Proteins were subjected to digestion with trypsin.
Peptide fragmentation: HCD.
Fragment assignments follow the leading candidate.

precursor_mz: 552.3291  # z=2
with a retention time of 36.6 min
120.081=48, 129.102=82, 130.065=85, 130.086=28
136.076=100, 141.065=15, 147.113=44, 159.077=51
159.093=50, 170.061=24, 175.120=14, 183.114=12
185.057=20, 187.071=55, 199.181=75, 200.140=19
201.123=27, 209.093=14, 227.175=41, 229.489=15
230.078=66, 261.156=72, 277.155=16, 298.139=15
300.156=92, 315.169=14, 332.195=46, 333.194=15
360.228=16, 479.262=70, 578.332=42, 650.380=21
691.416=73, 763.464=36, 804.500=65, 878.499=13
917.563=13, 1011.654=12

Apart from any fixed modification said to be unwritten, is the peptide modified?
Negative.

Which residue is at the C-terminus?
Lysine, written K.

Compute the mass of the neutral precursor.
1102.644 Da; that is (m/z − 1.00728) times 2.

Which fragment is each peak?
147.11 y1, 261.16 y2, 332.20 y3, 479.26 y4, 578.33 y5, 691.42 y6, 804.50 y7, 187.07 b2, 300.16 b3, 129.10 y1-H2O, 130.09 y1-NH3, 315.17 y3-NH3, 159.08 a2, 199.18 II-CO internal, 227.18 II internal, 360.23 LVF internal, 120.08 immonium F

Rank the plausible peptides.
* DAIILVFANK [secure]

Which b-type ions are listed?
b2 and b3.